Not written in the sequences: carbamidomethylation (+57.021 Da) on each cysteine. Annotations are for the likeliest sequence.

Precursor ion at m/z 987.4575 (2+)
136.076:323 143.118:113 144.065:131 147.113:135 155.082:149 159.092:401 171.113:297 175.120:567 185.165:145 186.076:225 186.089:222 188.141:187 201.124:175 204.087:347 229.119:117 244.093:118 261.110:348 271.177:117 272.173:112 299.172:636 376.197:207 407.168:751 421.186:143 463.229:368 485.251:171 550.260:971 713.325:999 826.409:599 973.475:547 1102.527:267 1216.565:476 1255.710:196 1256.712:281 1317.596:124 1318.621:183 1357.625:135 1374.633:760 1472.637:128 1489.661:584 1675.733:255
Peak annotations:
175.120: y1
376.197: y3
463.229: y4
550.260: y5
713.325: y6
826.409: y7
973.475: y8
1102.527: y9
1216.565: y10
1374.633: y12
1489.661: y13
1675.733: y14
171.113: b2
299.172: b3
485.251: b4
1472.637: y13-17
143.118: a2
271.177: a3
186.089: int GQ
244.093: int NE
136.076: Y immonium
159.092: W immonium
Candidates, best first:
  LGQWDGTNEFLYSSSNR - 99%
PTMs: none; Formula: C86H124N24O30; Precursor error: +4.5 ppm; Matched intensity: 70%; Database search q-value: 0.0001; Neutral mass: 1972.900 Da; Order taken from the database: L1-G2, G6-T7, S15-N16

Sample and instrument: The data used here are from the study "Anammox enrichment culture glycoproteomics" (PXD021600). The study covers Candidatus Kuenenia stuttgartensis and Candidatus Brocadia sapporoensis. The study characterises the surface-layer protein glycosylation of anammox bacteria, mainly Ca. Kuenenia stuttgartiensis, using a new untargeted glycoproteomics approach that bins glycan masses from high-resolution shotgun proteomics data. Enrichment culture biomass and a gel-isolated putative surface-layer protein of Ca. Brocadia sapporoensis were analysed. Protein digestion was performed with trypsin. Spectra were acquired by HCD fragmentation; the instrument was Q Exactive.